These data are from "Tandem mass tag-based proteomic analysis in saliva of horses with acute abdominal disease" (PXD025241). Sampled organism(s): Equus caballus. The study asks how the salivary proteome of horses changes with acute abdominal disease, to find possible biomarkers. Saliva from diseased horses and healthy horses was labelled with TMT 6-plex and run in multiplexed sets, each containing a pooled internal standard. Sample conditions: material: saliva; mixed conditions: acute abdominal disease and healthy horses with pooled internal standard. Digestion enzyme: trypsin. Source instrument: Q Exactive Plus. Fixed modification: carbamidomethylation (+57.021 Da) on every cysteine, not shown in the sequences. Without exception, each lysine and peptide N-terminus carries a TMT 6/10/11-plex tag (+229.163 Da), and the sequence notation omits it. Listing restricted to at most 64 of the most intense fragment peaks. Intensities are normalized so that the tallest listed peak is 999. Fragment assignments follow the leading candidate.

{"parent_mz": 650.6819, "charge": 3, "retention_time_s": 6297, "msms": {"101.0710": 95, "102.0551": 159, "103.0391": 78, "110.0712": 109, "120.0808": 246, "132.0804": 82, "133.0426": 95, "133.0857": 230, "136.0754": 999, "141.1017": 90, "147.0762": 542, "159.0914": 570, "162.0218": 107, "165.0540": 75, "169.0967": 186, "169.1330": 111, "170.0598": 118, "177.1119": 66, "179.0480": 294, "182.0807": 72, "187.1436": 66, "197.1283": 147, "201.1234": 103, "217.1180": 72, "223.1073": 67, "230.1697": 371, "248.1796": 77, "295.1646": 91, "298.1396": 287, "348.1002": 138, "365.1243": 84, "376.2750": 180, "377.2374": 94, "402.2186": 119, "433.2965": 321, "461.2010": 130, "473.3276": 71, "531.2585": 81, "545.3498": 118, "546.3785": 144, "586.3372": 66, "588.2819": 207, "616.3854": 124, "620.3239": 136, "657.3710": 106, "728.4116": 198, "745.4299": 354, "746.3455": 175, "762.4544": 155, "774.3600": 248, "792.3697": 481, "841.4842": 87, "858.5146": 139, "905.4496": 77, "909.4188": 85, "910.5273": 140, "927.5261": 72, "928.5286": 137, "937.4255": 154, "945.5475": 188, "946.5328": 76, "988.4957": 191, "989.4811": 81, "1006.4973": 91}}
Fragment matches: 136.0754 (Imm-Y), 147.0762 (y1), 230.1697 (tag ion), 745.4299 (b5), 298.1396 (internal PAE), 945.5475 (b7), 102.0551 (Imm-E), 858.5146 (b6), 461.2010 (internal PAEY), 616.3854 (b4), 545.3498 (b3), 101.0710 (Imm-Q)
Likeliest peptide: TITAELSPAEYVEAVQ (moderate, 75%) / anything else (very weak, 25%)
Measured neutral mass: 1949.024 Da